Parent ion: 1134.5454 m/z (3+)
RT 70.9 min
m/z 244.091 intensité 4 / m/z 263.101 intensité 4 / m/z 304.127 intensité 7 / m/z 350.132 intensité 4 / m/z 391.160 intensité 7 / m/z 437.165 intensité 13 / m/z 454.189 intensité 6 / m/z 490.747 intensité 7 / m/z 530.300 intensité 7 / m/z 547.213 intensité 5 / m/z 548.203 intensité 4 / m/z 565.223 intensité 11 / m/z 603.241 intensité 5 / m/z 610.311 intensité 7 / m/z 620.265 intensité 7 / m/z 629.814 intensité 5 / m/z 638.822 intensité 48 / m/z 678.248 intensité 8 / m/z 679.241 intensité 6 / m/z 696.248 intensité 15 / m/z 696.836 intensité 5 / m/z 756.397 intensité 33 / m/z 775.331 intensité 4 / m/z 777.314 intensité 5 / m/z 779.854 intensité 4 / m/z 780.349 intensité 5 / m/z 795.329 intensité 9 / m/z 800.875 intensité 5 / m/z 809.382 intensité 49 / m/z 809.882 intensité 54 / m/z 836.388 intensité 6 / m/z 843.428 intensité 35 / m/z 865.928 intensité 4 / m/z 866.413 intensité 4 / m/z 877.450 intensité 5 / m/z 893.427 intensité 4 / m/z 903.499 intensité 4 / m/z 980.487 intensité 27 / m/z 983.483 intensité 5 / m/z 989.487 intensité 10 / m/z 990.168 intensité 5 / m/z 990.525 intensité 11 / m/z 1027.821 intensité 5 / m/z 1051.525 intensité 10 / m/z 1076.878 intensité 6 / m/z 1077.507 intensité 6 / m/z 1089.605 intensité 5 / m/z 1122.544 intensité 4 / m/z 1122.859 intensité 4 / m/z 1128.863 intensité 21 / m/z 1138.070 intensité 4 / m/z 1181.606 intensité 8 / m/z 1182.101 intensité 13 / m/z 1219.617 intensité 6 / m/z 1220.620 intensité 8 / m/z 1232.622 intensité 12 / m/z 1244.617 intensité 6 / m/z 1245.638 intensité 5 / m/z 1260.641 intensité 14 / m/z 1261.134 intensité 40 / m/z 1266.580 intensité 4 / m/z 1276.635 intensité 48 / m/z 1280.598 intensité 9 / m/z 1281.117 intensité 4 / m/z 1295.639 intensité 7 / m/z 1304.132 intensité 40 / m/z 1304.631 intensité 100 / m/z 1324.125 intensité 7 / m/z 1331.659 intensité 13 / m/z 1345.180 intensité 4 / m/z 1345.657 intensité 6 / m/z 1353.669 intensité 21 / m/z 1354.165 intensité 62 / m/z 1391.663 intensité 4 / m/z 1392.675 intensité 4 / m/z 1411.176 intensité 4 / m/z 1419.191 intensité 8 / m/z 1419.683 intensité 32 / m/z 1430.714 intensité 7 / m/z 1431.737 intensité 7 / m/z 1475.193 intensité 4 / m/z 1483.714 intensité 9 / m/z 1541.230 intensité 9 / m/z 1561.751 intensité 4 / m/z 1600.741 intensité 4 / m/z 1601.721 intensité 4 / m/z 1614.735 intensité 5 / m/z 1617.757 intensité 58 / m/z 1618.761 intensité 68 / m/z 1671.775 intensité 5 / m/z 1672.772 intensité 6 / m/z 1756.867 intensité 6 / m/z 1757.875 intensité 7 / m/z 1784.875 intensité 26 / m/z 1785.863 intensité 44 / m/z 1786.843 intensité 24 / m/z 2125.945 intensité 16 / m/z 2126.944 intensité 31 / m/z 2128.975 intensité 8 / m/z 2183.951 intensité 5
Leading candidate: SSFDQMVSGTSFQRLIPEDGPAAHSPEQVQR
Reliability: 0.99
PTMs: none; Calculated mass: 3400.6106 Da; Error: +1.1 ppm; Bond coverage: 19 of 30; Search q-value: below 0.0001; Protein's organism: Mus musculus; Precursor neutral mass: 3400.614 Da
Interpreted peaks: 244.091 = DQ internal; 263.101 = FD internal; 304.127 = b3-H2O; 350.132 = SFD internal; 391.160 = FDQ internal; 437.165 = b4; 490.747 = y8²⁺; 530.300 = y4; 547.213 = b5-H2O; 548.203 = b5-NH3; 565.223 = b5; 610.311 = y11²⁺; 629.814 = y12-H2O²⁺; 638.822 = y12²⁺; 678.248 = b6-H2O; 679.241 = b6-NH3; 756.397 = y6; 777.314 = b7-H2O; 779.854 = b14²⁺; 780.349 = b14²⁺ M+1; 795.329 = b7; 800.875 = y15-NH3²⁺; 809.382 = y15²⁺; 809.882 = y15²⁺ M+1; 836.388 = b15²⁺; 843.428 = y7; 865.928 = y16²⁺; 980.487 = y8; 1051.525 = y9; 1122.544 = y10; 1128.863 = precursor-NH3³⁺; 1138.070 = y20²⁺; 1181.606 = y21²⁺; 1182.101 = y21²⁺ M+1; 1219.617 = y11; 1220.620 = y11 M+1; 1260.641 = y23²⁺; 1261.134 = y23²⁺ M+1; 1276.635 = y12; 1295.639 = y24-NH3²⁺; 1304.132 = y24²⁺; 1304.631 = y24²⁺ M+1; 1345.180 = y25-NH3²⁺; 1353.669 = y25²⁺; 1354.165 = y25²⁺ M+1; 1391.663 = y13; 1392.675 = y13 M+1; 1419.191 = y26²⁺; 1541.230 = b29-H2O²⁺; 1600.741 = y15-NH3; 1617.757 = y15; 1618.761 = y15 M+1; 1671.775 = b15; 1672.772 = b15 M+1; 1756.867 = a16; 1757.875 = a16 M+1; 1784.875 = b16; 2125.945 = b19; 2126.944 = b19 M+1

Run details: Sample organism: Mus musculus. Conditions of this sample: strain: NRAS-mutated mouse melanoma cells; material: cultured melanoma cells; medium: HAM F-12 with 10% fetal bovine serum; extract: anti-ARAF immunoprecipitation, on-bead tryptic digest. Peptides were generated by digestion with trypsin. Spectra from Q Exactive HF-X, fragmentation method HCD.